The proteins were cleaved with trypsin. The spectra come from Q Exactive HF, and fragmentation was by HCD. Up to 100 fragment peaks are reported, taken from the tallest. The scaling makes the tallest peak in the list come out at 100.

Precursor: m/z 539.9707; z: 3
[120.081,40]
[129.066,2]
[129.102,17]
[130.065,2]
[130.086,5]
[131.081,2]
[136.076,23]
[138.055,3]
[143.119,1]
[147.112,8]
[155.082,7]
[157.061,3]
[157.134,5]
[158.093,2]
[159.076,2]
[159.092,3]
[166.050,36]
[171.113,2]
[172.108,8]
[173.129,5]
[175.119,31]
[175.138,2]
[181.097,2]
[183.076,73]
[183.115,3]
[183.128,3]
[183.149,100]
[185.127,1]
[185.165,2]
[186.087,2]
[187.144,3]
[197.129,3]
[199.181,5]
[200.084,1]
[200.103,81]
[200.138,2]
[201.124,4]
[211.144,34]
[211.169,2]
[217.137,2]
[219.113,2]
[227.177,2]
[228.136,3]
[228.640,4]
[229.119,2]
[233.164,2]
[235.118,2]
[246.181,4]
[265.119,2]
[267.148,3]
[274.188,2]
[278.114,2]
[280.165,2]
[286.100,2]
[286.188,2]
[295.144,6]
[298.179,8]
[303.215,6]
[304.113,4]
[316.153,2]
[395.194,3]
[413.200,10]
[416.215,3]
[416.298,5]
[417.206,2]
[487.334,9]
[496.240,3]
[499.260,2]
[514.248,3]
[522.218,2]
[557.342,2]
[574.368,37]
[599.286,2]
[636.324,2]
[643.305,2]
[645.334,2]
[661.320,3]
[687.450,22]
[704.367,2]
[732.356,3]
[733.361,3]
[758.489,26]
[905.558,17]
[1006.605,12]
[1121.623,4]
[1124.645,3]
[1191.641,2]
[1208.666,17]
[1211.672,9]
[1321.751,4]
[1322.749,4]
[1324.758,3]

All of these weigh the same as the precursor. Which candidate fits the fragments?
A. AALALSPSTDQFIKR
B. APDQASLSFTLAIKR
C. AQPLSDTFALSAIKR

Select C (AQPLSDTFALSAIKR).

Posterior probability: 99%
Peak annotations: imm. F = 120.08 | SA-CO internal = 131.08 | AL-CO internal = 157.13 | y1-NH3 = 158.09 | SA internal = 159.08 | a2 = 172.11 | LS-CO internal = 173.13 | y1 = 175.12 | b2-NH3 = 183.08 | PL-CO internal = 183.15 | AL internal = 185.13 | b2 = 200.10 | y3-NH3++ = 200.14 | LS internal = 201.12 | PL internal = 211.14 | FA internal = 219.11 | PLS-H2O internal = 280.17 | y2-NH3 = 286.19 | PLS internal = 298.18 | y2 = 303.22 | SDT internal = 304.11 | LSD internal = 316.15 | y3 = 416.30 | y4 = 487.33 | PLSDT internal = 514.25 | y5-NH3 = 557.34 | y5 = 574.37 | PLSDTF internal = 661.32 | y6 = 687.45 | y7 = 758.49 | y8 = 905.56 | y9 = 1006.61 | y10 = 1121.62 | y11-NH3 = 1191.64 | y11 = 1208.67 | y12 = 1321.75 | y12 iso1 = 1322.75